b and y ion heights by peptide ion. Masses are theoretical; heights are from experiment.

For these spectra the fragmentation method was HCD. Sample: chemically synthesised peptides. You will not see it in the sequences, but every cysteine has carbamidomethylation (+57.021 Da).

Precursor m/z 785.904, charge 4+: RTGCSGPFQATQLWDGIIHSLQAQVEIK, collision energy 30
147.113:0.081 y1
260.197:0.151 y2
310.134:0.045 b6^2
358.661:0.181 b7^2
389.239:0.054 y3
432.195:0.229 b8^2
475.208:0.080 b4
488.308:0.042 y4
496.224:0.356 b9^2
531.743:0.454 b10^2
562.240:0.107 b5
576.822:0.059 y10^2
582.267:0.192 b11^2
616.366:0.063 y5
619.262:0.523 b6
633.364:0.109 y11^2
646.296:0.133 b12^2
687.404:0.076 y6
702.838:0.261 b13^2
718.417:0.312 y13^2
775.930:0.436 y14^2
860.459:0.117 y23^3
863.383:0.346 b8
868.970:1.000 y15^2
925.512:0.633 y16^2
928.546:0.077 y8
989.541:0.306 y17^2
991.441:0.216 b9
1040.065:0.311 y18^2
1062.479:0.222 b10
1075.584:0.240 y19^2
1152.637:0.158 y10
1163.573:0.111 b21^2

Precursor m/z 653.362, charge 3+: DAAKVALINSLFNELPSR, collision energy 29
175.119:0.038 y1
180.106:0.010 y3^2
187.071:0.064 b2
258.108:0.029 b3
262.151:0.016 y2
358.190:0.014 y6^2
359.204:0.598 y3
386.203:0.023 b4
391.742:0.039 b8^2
431.725:0.064 y7^2
448.764:0.139 b9^2
472.288:0.349 y4
485.272:0.056 b5
488.267:0.006 y8^2
492.280:0.254 b10^2
548.822:0.016 b11^2
556.309:0.109 b6
601.330:0.267 y5
622.356:0.010 b12^2
669.393:0.370 b7
679.377:0.014 b13^2
715.373:0.686 y6
743.899:0.110 b14^2
782.477:0.346 b8
862.442:1.000 y7
896.520:0.099 b9
975.526:0.112 y8
983.552:0.184 b10
1062.558:0.099 y9
1096.636:0.090 b11
1176.601:0.067 y10
1243.704:0.014 b12
1486.790:0.007 b14

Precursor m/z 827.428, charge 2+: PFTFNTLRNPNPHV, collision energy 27
245.128:0.115 b2
255.145:0.132 y2
346.176:0.176 b3
352.198:1.000 y3
524.288:0.099 y9^2
563.294:0.215 y5
651.833:0.408 b11^2
677.337:0.103 y6
700.359:0.169 b12^2
705.368:0.342 y12^2
768.889:0.921 b13^2
778.902:0.149 y13^2
833.438:0.145 y7
946.522:0.125 y8
977.520:0.137 b8
1091.563:0.189 b9
1161.612:0.181 y10
1188.616:0.095 b10
1302.659:0.908 b11
1308.681:0.139 y11

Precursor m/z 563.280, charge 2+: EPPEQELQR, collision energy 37
175.119:0.177 y1
227.103:0.254 b2
303.178:0.126 y2
324.155:0.008 b3
416.262:0.210 y3
450.233:0.164 y7^2
498.759:0.130 y8^2
545.304:0.272 y4
581.257:0.006 b5
673.363:0.407 y5
802.405:0.313 y6
823.383:0.002 b7
899.458:1.000 y7
996.511:0.008 y8

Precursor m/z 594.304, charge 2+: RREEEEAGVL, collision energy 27
132.102:0.070 y1
231.170:0.049 y2
313.210:0.114 b2
350.672:0.110 b5^2
359.229:0.023 y4
415.194:0.398 b6^2
442.252:0.037 b3
450.712:0.154 b7^2
479.223:0.475 b8^2
528.757:1.000 b9^2
571.295:0.093 b4
617.314:0.032 y6
700.337:0.043 b5
900.417:0.017 b7
957.438:0.043 b8
1056.507:0.017 b9

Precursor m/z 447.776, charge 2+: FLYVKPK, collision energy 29
147.113:0.134 y1
244.166:0.194 y2
261.160:0.306 b2
317.700:0.056 y5^2
372.261:0.135 y3
374.242:0.054 y6^2
424.223:0.058 b3
471.329:0.201 y4
634.392:1.000 y5
747.476:0.176 y6

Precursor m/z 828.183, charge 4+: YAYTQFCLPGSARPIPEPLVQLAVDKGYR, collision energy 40
175.119:0.573 y1
235.108:0.544 b2
270.149:0.090 y7^3
395.204:0.067 y3
398.171:0.113 b3
499.219:0.084 b4
523.299:1.000 y4
638.326:0.180 y5
737.394:0.176 y6
808.431:0.427 y7
921.515:0.290 y8
1049.553:0.213 y28^3
1049.574:0.213 y9
1132.131:0.526 y21^2
1148.642:0.163 y10
1188.674:0.112 y22^2
1358.779:0.117 y12
1487.822:0.068 y13